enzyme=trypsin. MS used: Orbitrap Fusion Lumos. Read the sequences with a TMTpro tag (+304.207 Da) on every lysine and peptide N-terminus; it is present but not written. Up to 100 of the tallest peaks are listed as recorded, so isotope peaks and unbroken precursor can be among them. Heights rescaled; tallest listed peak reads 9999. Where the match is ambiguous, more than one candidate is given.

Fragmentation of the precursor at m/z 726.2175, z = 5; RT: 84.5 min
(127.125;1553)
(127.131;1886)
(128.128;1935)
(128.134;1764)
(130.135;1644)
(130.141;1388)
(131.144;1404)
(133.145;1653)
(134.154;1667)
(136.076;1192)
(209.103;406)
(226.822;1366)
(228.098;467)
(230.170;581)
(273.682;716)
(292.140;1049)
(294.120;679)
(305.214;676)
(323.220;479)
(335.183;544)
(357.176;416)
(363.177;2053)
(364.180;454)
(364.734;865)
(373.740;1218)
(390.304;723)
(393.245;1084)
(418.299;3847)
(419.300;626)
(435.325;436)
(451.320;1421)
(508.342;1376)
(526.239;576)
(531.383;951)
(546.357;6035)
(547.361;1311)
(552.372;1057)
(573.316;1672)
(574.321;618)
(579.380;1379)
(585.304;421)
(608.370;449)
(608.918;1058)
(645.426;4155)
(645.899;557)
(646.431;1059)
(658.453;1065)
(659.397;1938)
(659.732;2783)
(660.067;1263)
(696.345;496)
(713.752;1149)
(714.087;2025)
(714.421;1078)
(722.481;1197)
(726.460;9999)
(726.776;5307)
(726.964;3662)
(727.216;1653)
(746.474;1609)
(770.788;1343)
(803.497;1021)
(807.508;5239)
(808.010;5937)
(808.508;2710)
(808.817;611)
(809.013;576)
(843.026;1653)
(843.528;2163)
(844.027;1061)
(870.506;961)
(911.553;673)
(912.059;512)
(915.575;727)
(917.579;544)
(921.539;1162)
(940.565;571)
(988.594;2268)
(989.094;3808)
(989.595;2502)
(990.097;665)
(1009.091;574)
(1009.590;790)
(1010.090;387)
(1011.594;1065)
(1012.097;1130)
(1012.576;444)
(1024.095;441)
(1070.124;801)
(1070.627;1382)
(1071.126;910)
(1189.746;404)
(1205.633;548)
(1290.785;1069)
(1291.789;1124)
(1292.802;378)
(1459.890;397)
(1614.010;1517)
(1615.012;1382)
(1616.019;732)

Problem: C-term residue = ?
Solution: Arginine (R)

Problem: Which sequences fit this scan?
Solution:
1) IQVTGSEGELGIYPGHAPLLTAIKPGMIR: 0.99

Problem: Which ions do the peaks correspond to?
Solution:
573.316 y5
1189.746 y8
1290.785 y9
645.899 y9^2
1614.010 y12
807.508 y12^2
843.026 y13^2
911.553 y14^2
988.594 y16^2
659.397 y16^3
1070.124 y17^2
713.752 y17^3
418.299 b1
546.357 b2
645.426 b3
746.474 b4
803.497 b5
1205.633 b9
390.304 a1
292.140 int(PGH)
357.176 int(GELG)
363.177 int(PGHA)
136.076 Y immonium
305.214 whole tag
127.125 reporter
127.131 reporter
128.128 reporter
128.134 reporter
130.135 reporter
130.141 reporter
131.144 reporter
133.145 reporter
134.154 reporter
364.180 int(PGHA) M+1
419.300 b1 M+1
547.361 b2 M+1
574.321 y5 M+1
646.431 b3 M+1
659.732 y16^3 M+1
660.067 y16^3 M+2
714.087 y17^3 M+1
714.421 y17^3 M+2
808.010 y12^2 M+1
808.508 y12^2 M+2
809.013 y12^2 M+3
843.528 y13^2 M+1
844.027 y13^2 M+2
912.059 y14^2 M+1
989.094 y16^2 M+1
989.595 y16^2 M+2
990.097 y16^2 M+3
1070.627 y17^2 M+1
1071.126 y17^2 M+2
1291.789 y9 M+1
1292.802 y9 M+2
1615.012 y12 M+1
1616.019 y12 M+2

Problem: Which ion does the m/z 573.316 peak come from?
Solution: Peak at m/z 573.316, assigned y5: the last 5 residues (PGMIR), charge 1+.

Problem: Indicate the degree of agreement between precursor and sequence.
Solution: The calculated m/z equals 726.2176; accordingly, the error equals -0.1 ppm.